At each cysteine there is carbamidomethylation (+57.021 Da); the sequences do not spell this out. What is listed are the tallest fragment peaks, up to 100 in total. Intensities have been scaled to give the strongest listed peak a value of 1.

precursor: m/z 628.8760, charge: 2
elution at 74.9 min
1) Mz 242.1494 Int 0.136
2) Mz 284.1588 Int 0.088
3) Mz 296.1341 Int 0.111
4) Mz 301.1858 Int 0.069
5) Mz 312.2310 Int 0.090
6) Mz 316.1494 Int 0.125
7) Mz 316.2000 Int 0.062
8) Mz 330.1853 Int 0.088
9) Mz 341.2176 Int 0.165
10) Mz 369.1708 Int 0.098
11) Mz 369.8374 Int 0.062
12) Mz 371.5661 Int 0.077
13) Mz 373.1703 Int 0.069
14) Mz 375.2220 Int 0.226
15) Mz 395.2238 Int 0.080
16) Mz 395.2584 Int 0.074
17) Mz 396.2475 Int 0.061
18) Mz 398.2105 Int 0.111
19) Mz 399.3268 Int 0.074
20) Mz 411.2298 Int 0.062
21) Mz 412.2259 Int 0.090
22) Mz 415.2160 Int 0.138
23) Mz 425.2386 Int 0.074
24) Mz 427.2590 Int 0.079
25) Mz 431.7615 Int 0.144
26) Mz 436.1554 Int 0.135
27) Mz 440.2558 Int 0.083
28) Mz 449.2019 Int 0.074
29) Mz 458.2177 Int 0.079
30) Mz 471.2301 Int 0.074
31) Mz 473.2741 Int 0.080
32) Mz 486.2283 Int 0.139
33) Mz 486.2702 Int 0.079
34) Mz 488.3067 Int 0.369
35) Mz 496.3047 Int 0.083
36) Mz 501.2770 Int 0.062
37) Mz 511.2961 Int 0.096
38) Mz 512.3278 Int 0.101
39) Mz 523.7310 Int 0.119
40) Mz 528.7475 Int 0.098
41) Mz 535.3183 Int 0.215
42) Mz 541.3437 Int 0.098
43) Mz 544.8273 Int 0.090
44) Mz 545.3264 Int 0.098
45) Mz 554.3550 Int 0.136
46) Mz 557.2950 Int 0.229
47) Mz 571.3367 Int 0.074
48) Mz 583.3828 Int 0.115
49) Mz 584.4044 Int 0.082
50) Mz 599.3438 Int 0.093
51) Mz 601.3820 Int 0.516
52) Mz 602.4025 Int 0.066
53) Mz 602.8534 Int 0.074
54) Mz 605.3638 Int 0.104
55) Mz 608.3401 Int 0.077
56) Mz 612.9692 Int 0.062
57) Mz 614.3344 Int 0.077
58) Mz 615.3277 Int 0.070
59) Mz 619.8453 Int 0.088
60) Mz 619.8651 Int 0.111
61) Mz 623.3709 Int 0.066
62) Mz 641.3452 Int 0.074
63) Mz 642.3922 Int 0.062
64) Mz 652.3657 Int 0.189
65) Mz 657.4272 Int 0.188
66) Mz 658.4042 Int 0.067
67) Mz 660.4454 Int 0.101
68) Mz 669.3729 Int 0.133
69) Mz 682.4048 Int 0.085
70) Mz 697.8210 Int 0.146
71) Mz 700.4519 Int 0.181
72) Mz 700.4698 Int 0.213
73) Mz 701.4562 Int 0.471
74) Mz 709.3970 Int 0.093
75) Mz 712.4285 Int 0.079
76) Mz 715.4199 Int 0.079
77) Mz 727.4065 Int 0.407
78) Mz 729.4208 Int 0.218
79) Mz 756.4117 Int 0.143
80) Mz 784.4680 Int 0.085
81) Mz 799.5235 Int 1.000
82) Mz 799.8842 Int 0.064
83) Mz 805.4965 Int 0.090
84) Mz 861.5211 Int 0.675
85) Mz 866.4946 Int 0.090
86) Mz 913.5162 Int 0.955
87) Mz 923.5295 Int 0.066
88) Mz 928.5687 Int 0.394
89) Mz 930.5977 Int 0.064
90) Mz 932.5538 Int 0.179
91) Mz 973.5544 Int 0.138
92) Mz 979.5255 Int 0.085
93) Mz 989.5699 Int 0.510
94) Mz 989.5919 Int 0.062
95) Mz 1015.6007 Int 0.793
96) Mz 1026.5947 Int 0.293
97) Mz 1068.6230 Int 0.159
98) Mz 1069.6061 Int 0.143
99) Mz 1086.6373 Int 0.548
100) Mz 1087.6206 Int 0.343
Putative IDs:
1. GIASEVVLLDIK (0.99)
Modifications: none | Theoretical neutral mass: 1255.7388 Da | Precursor mass error: -1.0 ppm | Matched intensity: 29% | Bond coverage: 7 of 11 | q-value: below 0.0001 | Protein's organism: Flavobacterium johnsoniae | Precursor neutral mass: 1255.737 Da | Residues whose order the peaks leave open: G1-I2, V7-L8, D10-K12
Fragment ions:
  375.2220 y3
  488.3067 y4
  700.4519 y6
  799.5235 y7
  928.5687 y8
  1015.6007 y9
  1086.6373 y10
  242.1494 b3
  458.2177 b5
  557.2950 b6
  583.3828 y5-H2O
  1068.6230 y10-H2O
  1069.6061 y10-NH3
  619.8651 prec-H2O²⁺
  316.1494 SEV internal
  415.2160 SEVV internal

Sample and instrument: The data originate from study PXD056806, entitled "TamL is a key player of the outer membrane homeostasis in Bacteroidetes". The specimen is from Flavobacterium johnsoniae. The sample: medium: CYE medium. Proteolysis was carried out with trypsin. For these measurements the instrument was timsTOF Pro.